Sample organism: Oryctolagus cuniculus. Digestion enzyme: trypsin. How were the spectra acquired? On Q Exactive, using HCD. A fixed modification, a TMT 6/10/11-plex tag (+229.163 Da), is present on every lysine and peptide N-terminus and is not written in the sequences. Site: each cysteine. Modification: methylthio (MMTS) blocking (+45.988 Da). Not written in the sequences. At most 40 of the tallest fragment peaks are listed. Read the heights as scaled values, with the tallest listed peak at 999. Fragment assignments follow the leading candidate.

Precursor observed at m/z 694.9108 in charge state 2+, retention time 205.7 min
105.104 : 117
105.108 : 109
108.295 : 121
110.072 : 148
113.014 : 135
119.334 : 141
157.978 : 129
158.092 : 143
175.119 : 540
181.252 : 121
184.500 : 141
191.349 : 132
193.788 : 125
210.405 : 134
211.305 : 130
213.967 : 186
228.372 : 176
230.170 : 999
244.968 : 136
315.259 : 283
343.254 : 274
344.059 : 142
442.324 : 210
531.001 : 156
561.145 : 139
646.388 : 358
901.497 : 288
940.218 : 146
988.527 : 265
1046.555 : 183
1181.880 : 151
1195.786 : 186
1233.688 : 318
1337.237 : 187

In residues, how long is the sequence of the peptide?
The peptide is 10 residues long.

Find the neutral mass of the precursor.
1387.807 Da = 2 × (m/z − 1.00728).

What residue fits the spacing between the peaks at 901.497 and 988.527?
Gap of 87.030 observed, consistent with residue mass 87.032 for serine (S).

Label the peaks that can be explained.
{"175.119": "y1+ +R", "646.388": "y6+", "1046.555": "y9+ +VWD", "343.254": "b1+ +I", "442.324": "b2+ +V", "901.497": "b6+", "988.527": "b7+ +S", "158.092": "y1-NH3+", "315.259": "a1+", "230.170": "cleaved tag"}

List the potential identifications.
IVWDSASLLR 99%